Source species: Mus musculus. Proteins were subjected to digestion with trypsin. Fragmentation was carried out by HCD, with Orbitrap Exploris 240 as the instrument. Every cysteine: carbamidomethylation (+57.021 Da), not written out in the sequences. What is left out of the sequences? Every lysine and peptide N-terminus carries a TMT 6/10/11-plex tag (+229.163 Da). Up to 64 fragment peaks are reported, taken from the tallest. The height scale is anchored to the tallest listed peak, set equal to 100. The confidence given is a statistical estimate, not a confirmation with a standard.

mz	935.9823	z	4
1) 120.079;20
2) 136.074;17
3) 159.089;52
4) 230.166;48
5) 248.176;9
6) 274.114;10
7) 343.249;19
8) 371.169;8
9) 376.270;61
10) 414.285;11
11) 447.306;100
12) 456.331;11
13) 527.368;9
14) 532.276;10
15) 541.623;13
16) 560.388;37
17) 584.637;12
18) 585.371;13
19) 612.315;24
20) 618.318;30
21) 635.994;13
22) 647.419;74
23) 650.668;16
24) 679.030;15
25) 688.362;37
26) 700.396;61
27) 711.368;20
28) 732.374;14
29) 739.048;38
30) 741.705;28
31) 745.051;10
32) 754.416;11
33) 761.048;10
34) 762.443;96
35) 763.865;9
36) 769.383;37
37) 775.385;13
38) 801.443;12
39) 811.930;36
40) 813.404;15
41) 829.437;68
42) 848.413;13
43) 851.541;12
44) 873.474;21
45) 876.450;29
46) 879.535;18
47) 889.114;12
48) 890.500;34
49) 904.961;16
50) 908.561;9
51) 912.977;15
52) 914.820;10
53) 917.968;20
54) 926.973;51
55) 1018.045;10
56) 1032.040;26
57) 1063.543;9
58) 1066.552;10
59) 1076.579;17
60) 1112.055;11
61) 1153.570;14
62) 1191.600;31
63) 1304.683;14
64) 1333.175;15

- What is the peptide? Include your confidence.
  ILEDEPHSKDETPLCTLLDWQDSLAK
Estimated probability: 0.99
Other candidates: none

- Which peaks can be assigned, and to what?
  immonium W	159.089
tag ion	230.166
b1+	343.249
int PLC	371.169
y1+	376.270
y2+	447.306
b2+	456.331
b7++	532.276
b10+++	541.623
y3+	560.388
b11+++	584.637
b3+	585.371
b12+++	618.318
y4+	647.419
b13+++	650.668
b14+++	688.362
b4+	700.396
b15+++	741.705
b9++	754.416
y5+	762.443
b16+++	775.385
a5+	801.443
b10++	811.930
b5+	829.437
y6-NH3+	873.474
b11++	876.450
b19+++	889.114
y6+	890.500
b12-H2O++	917.968
b12++	926.973
b14++	1032.040
b7+	1063.543
y7+	1076.579
b15++	1112.055
b16-H2O++	1153.570
y8+	1191.600
y9+	1304.683
b19++	1333.175

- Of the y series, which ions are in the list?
  y1, y2, y3, y4, y5, y6, y7, y8 and y9.